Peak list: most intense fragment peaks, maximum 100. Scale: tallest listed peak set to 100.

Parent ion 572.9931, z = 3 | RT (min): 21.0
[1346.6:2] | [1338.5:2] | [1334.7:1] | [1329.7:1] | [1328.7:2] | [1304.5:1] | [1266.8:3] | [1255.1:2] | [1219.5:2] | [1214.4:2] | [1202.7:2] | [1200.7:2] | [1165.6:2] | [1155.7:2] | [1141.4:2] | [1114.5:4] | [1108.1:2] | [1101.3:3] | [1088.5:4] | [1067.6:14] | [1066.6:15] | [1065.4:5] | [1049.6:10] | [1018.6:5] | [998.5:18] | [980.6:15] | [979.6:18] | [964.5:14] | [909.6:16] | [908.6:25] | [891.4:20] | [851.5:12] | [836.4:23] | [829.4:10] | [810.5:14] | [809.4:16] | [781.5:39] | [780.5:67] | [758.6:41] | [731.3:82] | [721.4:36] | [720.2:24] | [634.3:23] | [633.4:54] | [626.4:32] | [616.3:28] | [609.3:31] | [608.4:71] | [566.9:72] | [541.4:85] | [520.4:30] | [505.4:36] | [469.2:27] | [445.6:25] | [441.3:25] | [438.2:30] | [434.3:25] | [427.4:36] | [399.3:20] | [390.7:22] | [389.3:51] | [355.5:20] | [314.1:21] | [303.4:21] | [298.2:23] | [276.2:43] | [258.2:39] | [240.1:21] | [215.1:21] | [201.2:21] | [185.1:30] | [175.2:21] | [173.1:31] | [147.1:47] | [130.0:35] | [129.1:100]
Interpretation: KKPPSISAQFQASLSK
Match confidence: 99%
PTMs: none; Calculated monoisotopic mass: 1715.9570 Da; Precursor error: +0.3 ppm; Cleavages seen: 10 of 15; Organism: Mus musculus; Observed mass: 1715.957 Da
Peak identities:
ion	m/z
y1	147.1
y4	434.3
y5	505.4
y6	633.4
y7	780.5
y7^2	390.7
y8	908.6
y9	979.6
y10	1066.6
y12	1266.8
y14^2	731.3
b8	809.4
b9^2	469.2
y6-NH3	616.3
y8-NH3	891.4
y10-NH3	1049.6
b2-NH3	240.1
b5-H2O	520.4
y1-H2O or b2^2	129.1
y6 M+1	634.3
y7 M+1	781.5
y8 M+1	909.6

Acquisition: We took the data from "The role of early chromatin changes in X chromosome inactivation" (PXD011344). Organism of origin: Mus musculus. The sample: strain: TX1072 female embryonic stem cell line or derived clone; material: embryonic stem cell nuclear extract; extract: anti-FLAG immunoprecipitation, on-bead digest. Enzyme: trypsin. Tandem mass spectra were obtained on Orbitrap Fusion by means of HCD fragmentation. Expect fragment mass errors of up to 0.5 m/z.